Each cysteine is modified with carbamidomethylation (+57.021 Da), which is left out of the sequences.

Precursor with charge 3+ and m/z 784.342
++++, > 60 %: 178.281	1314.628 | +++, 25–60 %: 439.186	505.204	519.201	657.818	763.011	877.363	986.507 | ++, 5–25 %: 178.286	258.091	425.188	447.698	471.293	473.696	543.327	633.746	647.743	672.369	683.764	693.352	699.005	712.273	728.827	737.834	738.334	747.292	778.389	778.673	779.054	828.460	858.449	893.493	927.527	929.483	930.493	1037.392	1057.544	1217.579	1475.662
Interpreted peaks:
m/z 543.33: y5+
m/z 672.37: y6+ +E
m/z 858.45: y7+ +W
m/z 929.48: y8+ +A
m/z 986.51: y9+ +G
m/z 1057.54: y10+ +A
m/z 1217.58: y11+ +C
m/z 1314.63: y12+ +P
m/z 657.82: y12++
m/z 737.83: y13++ +C
m/z 877.36: b7+
m/z 439.19: b7++
m/z 1037.39: b8+ +C
m/z 519.20: b8++
m/z 647.74: b10++ +PC
m/z 747.29: b13++ +AGA
m/z 728.83: y13-H2O++
m/z 763.01: parent-CH4SO+++
m/z 778.67: parent-NH3+++
m/z 258.09: int CP
m/z 738.33: y13++ isotope
m/z 930.49: y8+ isotope
Leading candidate: RDYM[Oxidation]SAHCPCAGAWEGTLPR
Match confidence: 0.90
Mods: oxidation on M4 | Elemental formula: C98H147N31O31S3 | Theoretical neutral mass: 2350.0041 Da | Order not shown by the fragments: R1-H7, G16-R20

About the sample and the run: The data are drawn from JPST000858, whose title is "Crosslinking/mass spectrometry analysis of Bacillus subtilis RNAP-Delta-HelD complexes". Recorded for this sample: organism: Bacillus subtilis; material: purified RNA polymerase complex; genotype: RNAP from helD and rpoE (delta) deletion strain; treatment: HelD added; extract: SEC-enriched crosslinked peptides; fraction: SEC fraction 5. Digestion enzyme: trypsin. MS used: Orbitrap Fusion Lumos.